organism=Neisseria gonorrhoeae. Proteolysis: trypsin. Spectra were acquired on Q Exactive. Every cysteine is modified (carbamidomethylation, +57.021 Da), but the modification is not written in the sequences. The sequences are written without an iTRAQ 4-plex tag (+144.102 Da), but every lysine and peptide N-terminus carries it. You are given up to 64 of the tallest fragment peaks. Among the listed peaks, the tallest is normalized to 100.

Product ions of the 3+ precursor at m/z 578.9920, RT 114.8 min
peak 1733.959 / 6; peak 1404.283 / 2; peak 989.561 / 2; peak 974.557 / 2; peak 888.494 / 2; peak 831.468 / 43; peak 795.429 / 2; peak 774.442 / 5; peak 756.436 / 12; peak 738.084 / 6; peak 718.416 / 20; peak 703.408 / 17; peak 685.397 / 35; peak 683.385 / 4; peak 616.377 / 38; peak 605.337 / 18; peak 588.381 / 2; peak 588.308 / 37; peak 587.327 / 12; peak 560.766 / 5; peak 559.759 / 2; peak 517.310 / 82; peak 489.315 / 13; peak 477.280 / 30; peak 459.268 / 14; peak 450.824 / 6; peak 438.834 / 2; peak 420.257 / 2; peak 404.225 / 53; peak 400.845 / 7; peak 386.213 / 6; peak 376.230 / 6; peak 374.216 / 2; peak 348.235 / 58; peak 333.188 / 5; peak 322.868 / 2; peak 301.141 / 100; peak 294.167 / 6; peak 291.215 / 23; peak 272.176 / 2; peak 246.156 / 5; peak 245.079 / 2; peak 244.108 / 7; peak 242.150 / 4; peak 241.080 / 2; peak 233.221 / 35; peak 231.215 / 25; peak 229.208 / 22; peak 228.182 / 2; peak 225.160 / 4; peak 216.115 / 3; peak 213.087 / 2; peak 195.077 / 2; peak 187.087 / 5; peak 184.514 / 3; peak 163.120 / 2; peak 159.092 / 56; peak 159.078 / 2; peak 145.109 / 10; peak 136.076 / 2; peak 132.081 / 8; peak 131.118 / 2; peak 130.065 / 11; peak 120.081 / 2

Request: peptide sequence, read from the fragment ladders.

The precursor at m/z 578.9920 with charge 3+ has a neutral mass of 1733.954 Da.

y series, read from the C-terminus, beginning at water plus a proton (19.018):
y1 291.215: +272.197 = K(+144.10)
y2 348.235: +57.020 = G
y3 477.280: +129.045 = E
y4 605.337: +128.057 = Q
y5 718.416: +113.079 = L/I
The gap from the last y ion to the whole peptide (MH+) is 1016.55, which corresponds to residues not identified by this step

b ladder, read from the N-terminal end, beginning with a proton (1.007):
b1 246.156: +245.149 = T with the terminal +144.10
b2 333.188: +87.032 = S
b3 404.225: +71.037 = A
b4 517.310: +113.085 = L/I
b5 616.377: +99.067 = V
b6 703.408: +87.031 = S
b7 774.442: +71.034 = A
b8 831.468: +57.026 = G

Across the two ladders, b 831.468 to the complement of y 718.416: 186.08 = W

The peptide matched here is TSALVSAGWLQEGK; its mass is calculated as 1733.956 Da. Note that the steps do not separate L from I.

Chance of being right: 99%
What each peak is:
517.310 → b4
348.235 → y2
159.092 → immonium W
404.225 → b3
831.468 → b8
616.377 → b5
588.308 → y4-NH3
685.397 → b6-H2O
477.280 → y3
291.215 → y1
718.416 → y5
605.337 → y4
703.408 → b6
459.268 → y3-H2O
489.315 → a4
756.436 → b7-H2O
587.327 → y4-H2O
145.109 → tag ion
244.108 → int GW
294.167 → y4-H2O^2
376.230 → a3
386.213 → b3-H2O
246.156 → b1
774.442 → b7
333.188 → b2
242.150 → int LQ
216.115 → int GW-CO
159.078 → int SA
588.381 → a5